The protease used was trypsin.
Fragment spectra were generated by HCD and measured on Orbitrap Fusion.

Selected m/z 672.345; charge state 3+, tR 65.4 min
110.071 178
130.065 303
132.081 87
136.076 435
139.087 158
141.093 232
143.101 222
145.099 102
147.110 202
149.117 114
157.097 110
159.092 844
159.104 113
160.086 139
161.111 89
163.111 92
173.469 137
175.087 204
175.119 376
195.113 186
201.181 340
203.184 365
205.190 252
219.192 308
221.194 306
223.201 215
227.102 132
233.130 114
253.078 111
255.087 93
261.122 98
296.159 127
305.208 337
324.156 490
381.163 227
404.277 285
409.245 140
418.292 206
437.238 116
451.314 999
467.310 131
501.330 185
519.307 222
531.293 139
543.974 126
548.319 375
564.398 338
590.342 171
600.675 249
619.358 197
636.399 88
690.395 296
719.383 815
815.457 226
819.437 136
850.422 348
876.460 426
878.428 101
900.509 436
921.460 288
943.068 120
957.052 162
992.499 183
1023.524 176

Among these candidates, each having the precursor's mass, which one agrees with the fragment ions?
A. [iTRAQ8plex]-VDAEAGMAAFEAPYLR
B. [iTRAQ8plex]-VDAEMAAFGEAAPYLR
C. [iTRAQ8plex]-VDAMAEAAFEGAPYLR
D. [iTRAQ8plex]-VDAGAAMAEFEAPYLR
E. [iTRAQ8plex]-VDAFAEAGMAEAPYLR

[iTRAQ8plex]-VDAEMAAFGEAAPYLR, candidate B. Matched b and y ions by option: 7 for A, 14 for B, 9 for C, 6 for D and 7 for E.

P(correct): 0.99
Peak assignments: 136.076: immonium Y | 175.119: y1 | 404.277: b1 | 519.307: b2 | 531.293: y4-NH3 | 548.319: y4 | 590.342: b3 | 619.358: y5 | 690.395: y6 | 719.383: b4 | 819.437: y7 | 850.422: b5 | 876.460: y8 | 921.460: b6 | 992.499: b7 | 1023.524: y9